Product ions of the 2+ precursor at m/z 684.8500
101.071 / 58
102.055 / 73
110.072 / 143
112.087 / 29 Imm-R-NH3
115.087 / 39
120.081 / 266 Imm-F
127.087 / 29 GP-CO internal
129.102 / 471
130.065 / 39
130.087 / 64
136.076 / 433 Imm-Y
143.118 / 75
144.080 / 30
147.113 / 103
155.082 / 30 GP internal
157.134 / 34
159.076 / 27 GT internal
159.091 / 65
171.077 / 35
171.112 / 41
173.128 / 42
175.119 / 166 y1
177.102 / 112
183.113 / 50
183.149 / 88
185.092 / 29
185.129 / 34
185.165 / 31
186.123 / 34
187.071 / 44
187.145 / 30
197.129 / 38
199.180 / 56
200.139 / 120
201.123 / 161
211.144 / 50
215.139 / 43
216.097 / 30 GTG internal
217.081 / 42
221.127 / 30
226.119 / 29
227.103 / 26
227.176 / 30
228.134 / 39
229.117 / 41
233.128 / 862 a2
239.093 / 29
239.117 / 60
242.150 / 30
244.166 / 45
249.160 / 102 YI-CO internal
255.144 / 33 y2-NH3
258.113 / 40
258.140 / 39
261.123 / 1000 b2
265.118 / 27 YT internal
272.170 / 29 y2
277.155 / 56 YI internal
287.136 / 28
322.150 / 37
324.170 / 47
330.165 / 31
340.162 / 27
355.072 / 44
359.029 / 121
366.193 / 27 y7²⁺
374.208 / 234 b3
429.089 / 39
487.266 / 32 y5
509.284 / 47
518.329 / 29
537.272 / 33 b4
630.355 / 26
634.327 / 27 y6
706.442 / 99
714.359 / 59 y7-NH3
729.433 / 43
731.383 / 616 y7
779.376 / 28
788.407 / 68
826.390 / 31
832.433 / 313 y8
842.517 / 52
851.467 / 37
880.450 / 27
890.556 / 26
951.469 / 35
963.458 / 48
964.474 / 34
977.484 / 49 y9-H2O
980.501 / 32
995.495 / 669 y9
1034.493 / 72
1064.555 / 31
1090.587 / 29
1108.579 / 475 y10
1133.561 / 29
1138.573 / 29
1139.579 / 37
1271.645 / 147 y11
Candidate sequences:
1. PYIYTPFGTGPR 99%
Elemental formula: C66H93N15O17
Share of listed intensity explained: 59%
Measured neutral mass: 1367.685 Da
Order not shown by the fragments: G8-G10

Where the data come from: Material from Homo sapiens was analysed. Recorded for this sample: material: liver tissue; method: LC-MS/MS, Q Exactive HF. The technique used to fragment the peptides was HCD.